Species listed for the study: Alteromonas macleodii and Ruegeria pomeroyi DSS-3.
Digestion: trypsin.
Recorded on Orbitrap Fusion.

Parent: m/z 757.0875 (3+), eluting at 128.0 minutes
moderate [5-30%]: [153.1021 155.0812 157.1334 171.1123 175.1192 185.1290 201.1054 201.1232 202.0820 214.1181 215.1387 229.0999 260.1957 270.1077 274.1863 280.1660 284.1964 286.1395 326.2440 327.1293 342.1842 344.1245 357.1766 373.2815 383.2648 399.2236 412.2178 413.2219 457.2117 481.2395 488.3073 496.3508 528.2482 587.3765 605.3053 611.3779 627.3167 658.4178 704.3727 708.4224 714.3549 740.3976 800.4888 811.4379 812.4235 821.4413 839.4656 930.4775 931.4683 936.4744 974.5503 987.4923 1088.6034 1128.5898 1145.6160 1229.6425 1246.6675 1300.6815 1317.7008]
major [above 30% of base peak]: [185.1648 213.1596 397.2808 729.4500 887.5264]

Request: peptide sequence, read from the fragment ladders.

Precursor m/z = 757.0875, charge = 3+, neutral mass = 2268.241 Da.

y series, read from the C-terminus, starting from water plus a proton (19.018):
y2 260.1957: +241.1779 = perhaps K + L/I (order unknown)
y3 373.2815: +113.0858 = L/I
y4 488.3073: +115.0258 = D
y5 587.3765: +99.0692 = V
y6 658.4178: +71.0413 = A
y7 729.4500: +71.0322 = A
y8 800.4888: +71.0388 = A
y9 887.5264: +87.0376 = S
y10 974.5503: +87.0239 = S
y11 1088.6034: +114.0531 = N
y12 1145.6160: +57.0126 = G
y13 1246.6675: +101.0515 = T
y14 1317.7008: +71.0333 = A
What remains between the final y ion and the whole peptide (MH+)? 951.55 = a gap, not read here

Here is the b series, read from the N-terminus and starting from a proton (1.007):
b2 213.1596: +212.1523 = perhaps L/I + V (order unknown)
b3 326.2440: +113.0844 = L/I
b4 397.2808: +71.0368 = A
b5 496.3508: +99.0700 = V
b6 611.3779: +115.0271 = D
b7 708.4224: +97.0445 = P
b8 839.4656: +131.0432 = M

The complement of y 1317.7008 lies 113.09 from b 839.4656: L/I

These singly charged ions give only part of the sequence: <212.1523>LAVDPMLATGNSSAAAVDL<241.1779>. Read L as L or I.

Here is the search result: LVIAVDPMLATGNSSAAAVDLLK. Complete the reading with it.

212.1523 Da is LV, whose residues add up to 212.152.
241.1779 Da is LK, whose residues add up to 241.179.
Its calculated mass is 2268.240 Da, and the precursor gives 2268.241.

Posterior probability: 0.99
Annotated peaks: {"y2 +LK": 260.1957, "y3 +L": 373.2815, "y4 +D": 488.3073, "y5 +V": 587.3765, "y6 +A": 658.4178, "y7 +A": 729.4500, "y8 +A": 800.4888, "y9 +S": 887.5264, "y10 +S": 974.5503, "y11 +N": 1088.6034, "y12 +G": 1145.6160, "y13 +T": 1246.6675, "y14 +A": 1317.7008, "b2 +LV": 213.1596, "b3 +I": 326.2440, "b4 +A": 397.2808, "b5 +V": 496.3508, "b6 +D": 611.3779, "b7 +P": 708.4224, "b8 +M": 839.4656, "y12-17": 1128.5898, "y13-17": 1229.6425, "y14-17": 1300.6815, "a2": 185.1648, "int. IA-28": 157.1334, "int. AV": 171.1123, "int. IA": 185.1290, "int. PM-28": 201.1054, "int. NS": 202.0820, "int. AAA": 214.1181, "int. PM": 229.0999, "int. VIA": 284.1964, "int. AVD": 286.1395, "int. PML": 342.1842, "int. DPM": 344.1245, "int. AAVD": 357.1766, "int. VIAV": 383.2648, "int. IAVD": 399.2236, "int. PMLA": 413.2219, "int. DPML": 457.2117}